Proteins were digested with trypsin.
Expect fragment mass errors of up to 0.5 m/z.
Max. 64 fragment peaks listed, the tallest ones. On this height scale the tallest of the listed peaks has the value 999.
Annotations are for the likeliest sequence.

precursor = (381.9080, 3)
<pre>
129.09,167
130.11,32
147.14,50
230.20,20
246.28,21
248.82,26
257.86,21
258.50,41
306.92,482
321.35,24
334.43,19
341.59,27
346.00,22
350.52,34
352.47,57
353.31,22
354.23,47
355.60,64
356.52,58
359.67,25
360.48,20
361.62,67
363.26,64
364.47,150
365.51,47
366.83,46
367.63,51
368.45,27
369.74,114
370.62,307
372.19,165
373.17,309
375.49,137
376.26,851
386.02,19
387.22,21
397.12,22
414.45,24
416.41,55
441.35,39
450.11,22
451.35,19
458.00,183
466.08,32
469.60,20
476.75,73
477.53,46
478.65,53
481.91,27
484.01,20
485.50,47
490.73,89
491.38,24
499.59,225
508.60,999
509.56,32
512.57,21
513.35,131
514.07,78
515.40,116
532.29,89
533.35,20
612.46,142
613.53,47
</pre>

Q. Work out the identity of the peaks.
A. y1 +K at 147.14, y2 +V at 246.28, y4 +GI at 416.41, y5 +V at 515.40, y6 +P at 612.46, y6^2 at 306.92, y7^2 +K at 370.62, y9^2 +SS at 458.00, y10^2 +T at 508.60, b2 +KT at 230.20, b5 +SSK at 532.29, y1-18 at 129.09, b10-18^2 or b10-17^2 at 490.73, b10^2 or y10-18^2 at 499.59, precursor-18^3 at 376.26, b5+i at 533.35, y6+i at 613.53

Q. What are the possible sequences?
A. KTSSKPVGIVK
Chance of being right: 99%